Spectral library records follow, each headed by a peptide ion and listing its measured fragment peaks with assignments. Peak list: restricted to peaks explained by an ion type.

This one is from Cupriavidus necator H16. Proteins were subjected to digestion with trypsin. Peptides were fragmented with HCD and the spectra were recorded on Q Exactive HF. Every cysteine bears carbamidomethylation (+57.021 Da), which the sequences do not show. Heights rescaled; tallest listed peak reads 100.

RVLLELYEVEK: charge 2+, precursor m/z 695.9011
102.055	40	Imm-E
129.102	49	y1-H2O
130.086	38	y1-NH3
136.076	56	Imm-Y
147.113	83	y1
201.124	15	internal EV-CO
229.118	16	internal EV
258.145	49	y2-H2O
276.156	49	y2
293.113	14	internal YE
375.223	37	y3
444.272	8	b7++
504.267	9	y4
611.388	23	b5
686.896	14	prec-H2O++
687.393	18	prec-NH3++
724.472	45	b6
887.536	35	b7
988.578	9	a8
1016.579	100	b8
1087.650	14	a9
1115.647	42	b9
1216.698	10	a10
1244.689	38	b10
Match confidence: 99%

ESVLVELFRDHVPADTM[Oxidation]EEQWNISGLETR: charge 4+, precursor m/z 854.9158
276.167	13	y2
298.139	9	b3-H2O
301.129	6	internal WN
316.150	5	b3
405.209	7	y3
411.224	4	b4-H2O
518.294	5	y4
575.315	30	y5
593.305	3	y10-H2O++
654.340	3	b11-H2O++
661.250	5	internal PADTM[Oxidation]E
662.347	100	y6
703.875	3	b12-H2O++
712.880	9	b12++
775.431	31	y7
845.434	4	b15-H2O++
872.447	6	y8-NH3
889.474	44	y8
895.957	5	b16-H2O++
904.964	3	b16++
969.474	8	b17-H2O++
978.482	7	b17++
988.437	4	y17-NH3++
1033.995	4	b18-H2O++
1043.002	11	b18++
1058.531	6	y9-NH3
1075.556	26	y9
1098.514	4	b19-H2O++
1107.524	16	b19++
1139.552	5	prec+++
1162.547	6	b20-H2O++
1171.552	32	b20++
1186.587	5	y10-NH3
1188.623	5	b10
1203.612	9	y10
1264.594	4	b21++
1313.107	4	b22-NH3++
1321.615	11	b22++
1325.685	6	b11
1396.760	4	a12
1406.744	6	b12-H2O
1424.754	38	b12
1707.874	3	b15
Match confidence: 99%

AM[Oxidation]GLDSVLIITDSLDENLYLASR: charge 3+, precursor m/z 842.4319
175.119	12	y1
199.181	5	internal LI-CO
217.082	8	internal TD
219.080	10	b2
227.175	6	internal LI
262.151	31	y2
276.101	8	b3
286.103	13	internal TDS-H2O
304.113	6	internal TDS
333.188	42	y3
417.197	5	internal ITDS
433.175	9	internal M[Oxidation]GLD
446.272	38	y4
504.212	16	b5
609.336	59	y5
626.313	5	b7-CH4SO
672.303	11	b7-H2O
690.312	22	b7
722.420	19	y6
739.397	6	b8-CH4SO
775.397	6	a8
785.386	19	b8-H2O
803.397	51	b8
836.463	35	y7
852.482	5	b9-CH4SO
898.470	19	b9-H2O
916.481	53	b9
947.487	6	y8-H2O
965.503	32	y8
1029.561	35	b10
1062.524	6	y9-H2O
1063.510	10	y9-NH3
1080.532	100	y9
1193.616	23	y10
1280.649	28	y11
1378.659	6	y12-NH3
1395.676	30	y12
1478.713	7	y13-H2O
1479.706	9	y13-NH3
1496.723	37	y13
1609.806	13	y14
Match confidence: 99%

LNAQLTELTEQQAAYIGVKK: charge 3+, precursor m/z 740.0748
158.093	7	internal NA-CO
186.087	10	internal NA
197.129	9	internal LT-H2O
200.103	27	internal AQ
200.140	16	a2
203.103	8	internal TE-CO
211.108	30	b2-NH3
215.139	11	internal LT
228.134	100	b2
231.098	21	internal TE
275.208	30	y2
282.145	8	b3-NH3
299.171	49	b3
313.187	8	internal AQL
314.147	17	internal NAQ
326.171	14	internal LTE-H2O
344.181	16	internal LTE
410.203	25	b4-NH3
427.230	20	b4
431.298	48	y4
523.287	10	b5-NH3
540.312	11	b5
544.382	23	y5
544.813	7	y10-NH3++
668.367	23	y12++
707.445	30	y6
724.909	20	y13++
753.380	7	b7-NH3
770.406	9	b7
778.482	40	y7
789.431	19	y14++
831.446	9	y15-NH3++
839.954	55	y15++
849.520	56	y8
887.493	7	y16-H2O++
896.497	52	y16++
951.522	9	y17-H2O++
952.017	21	y17-NH3++
977.579	36	y9
987.538	10	y18-NH3++
996.044	40	y18++
1053.066	16	y19++
1088.615	13	y10-NH3
1105.643	30	y10
1217.658	7	y11-NH3
1234.679	29	y11
1318.707	7	y12-NH3
1335.728	44	y12
1448.815	17	y13
1577.854	10	y14
1678.905	11	y15
Match confidence: 99%

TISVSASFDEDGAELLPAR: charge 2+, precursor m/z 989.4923
159.076	3	internal SA
159.113	10	internal SV-CO
169.097	3	internal PA
175.119	14	y1
187.108	10	internal SV
187.144	51	a2
215.139	33	b2
256.129	6	internal SVS-H2O
274.140	9	internal SVS
284.161	40	b3-H2O
302.171	23	b3
326.184	4	y3-NH3
343.209	100	y3
345.178	3	internal SVSA
371.194	3	internal GAEL
383.229	18	b4-H2O
456.293	26	y4
470.260	4	b5-H2O
541.298	5	b6-H2O
569.378	13	y5
698.419	11	y6
769.455	4	y7
826.479	33	y8
941.505	17	y9
1052.543	3	y10-H2O
1070.548	21	y10
1185.576	39	y11
1332.645	38	y12
1401.669	4	y13-H2O
1419.677	61	y13
1490.712	30	y14
1559.734	6	y15-H2O
1577.746	61	y15
1676.805	5	y16
1763.843	16	y17
Match confidence: 99%

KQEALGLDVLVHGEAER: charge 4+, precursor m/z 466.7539
143.118	36	internal LG-CO
171.113	13	internal LG
175.119	19	y1
185.165	16	internal VL-CO
187.108	35	internal DV-CO
201.124	5	internal LD-CO
213.160	12	internal VL
215.103	35	internal DV
229.118	10	internal LD
237.134	8	internal VH
240.134	7	b2-NH3
257.161	8	b2
258.108	4	internal QE
286.140	21	internal GLD
328.186	32	internal LDV
329.146	10	internal QEA
349.664	88	y6++
350.218	6	internal LVH
375.199	10	y3
385.208	8	internal GLDV
386.203	10	b3
399.199	34	y7++
427.257	4	internal DVLV
439.230	5	b4-H2O
440.212	7	b4-NH3
455.741	38	y8++
457.241	56	b4
504.241	6	y4
505.275	29	y9++
553.784	6	y10-H2O++
561.263	73	y5
562.789	65	y10++
570.325	16	b5
599.351	5	a6
609.336	9	b6-H2O
619.330	7	y11++
627.346	60	b6
647.842	21	y12++
698.322	100	y6
740.431	6	b7
797.390	49	y7
855.455	9	b8
910.474	20	y8
Match confidence: 99%